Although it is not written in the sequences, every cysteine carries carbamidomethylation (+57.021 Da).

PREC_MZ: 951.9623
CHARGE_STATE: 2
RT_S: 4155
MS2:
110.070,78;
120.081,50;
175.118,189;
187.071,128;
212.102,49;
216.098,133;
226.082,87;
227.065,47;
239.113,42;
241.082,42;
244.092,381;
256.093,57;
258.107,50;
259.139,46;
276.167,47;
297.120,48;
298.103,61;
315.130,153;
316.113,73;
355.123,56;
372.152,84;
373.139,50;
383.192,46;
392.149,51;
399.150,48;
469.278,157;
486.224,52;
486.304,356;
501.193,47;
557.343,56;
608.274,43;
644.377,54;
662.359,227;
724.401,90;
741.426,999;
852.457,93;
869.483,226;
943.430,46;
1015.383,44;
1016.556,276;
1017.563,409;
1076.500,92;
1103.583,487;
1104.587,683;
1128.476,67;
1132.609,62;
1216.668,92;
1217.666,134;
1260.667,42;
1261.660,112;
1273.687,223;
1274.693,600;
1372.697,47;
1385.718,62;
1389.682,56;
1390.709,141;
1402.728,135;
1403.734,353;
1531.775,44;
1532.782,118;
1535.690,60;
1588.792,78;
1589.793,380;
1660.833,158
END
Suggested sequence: NEAGEEGLSFQPSAPLTR (prob. 0.99)
Mods: none; Error: -1.0 ppm; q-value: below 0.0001; Protein: Nop14-like family protein (TGME49_313130, A0A125YJC1); Protein's organism: Toxoplasma gondii; Observed mass: 1901.910 Da
Ion assignments:
* 120.081 = immonium F
* 175.118 = y1
* 187.071 = int(GE)
* 216.098 = a2
* 226.082 = b2-H2O
* 227.065 = b2-NH3
* 244.092 = b2
* 258.107 = int(EAG)
* 259.139 = y2-NH3
* 276.167 = y2
* 297.120 = b3-H2O
* 298.103 = b3-NH3
* 315.130 = b3
* 316.113 = int(GEE)
* 355.123 = b4-NH3
* 372.152 = b4
* 469.278 = y4-NH3
* 486.304 = y4
* 501.193 = b5
* 557.343 = y5
* 644.377 = y6
* 724.401 = y7-NH3
* 741.426 = y7
* 852.457 = y8-NH3
* 869.483 = y8
* 1016.556 = y9
* 1103.583 = y10
* 1216.668 = y11
* 1217.666 = y11 isotope
* 1273.687 = y12
* 1385.718 = y13-NH3
* 1402.728 = y13
* 1531.775 = y14
* 1588.792 = y15

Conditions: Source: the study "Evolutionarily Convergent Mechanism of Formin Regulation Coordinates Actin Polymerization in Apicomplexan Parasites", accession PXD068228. Material from Toxoplasma gondii ME49 was analysed. Conditions of this sample: strain: ME49; extract: in-gel tryptic digest. Protease used: trypsin. The experiment used Orbitrap Eclipse as its mass spectrometer.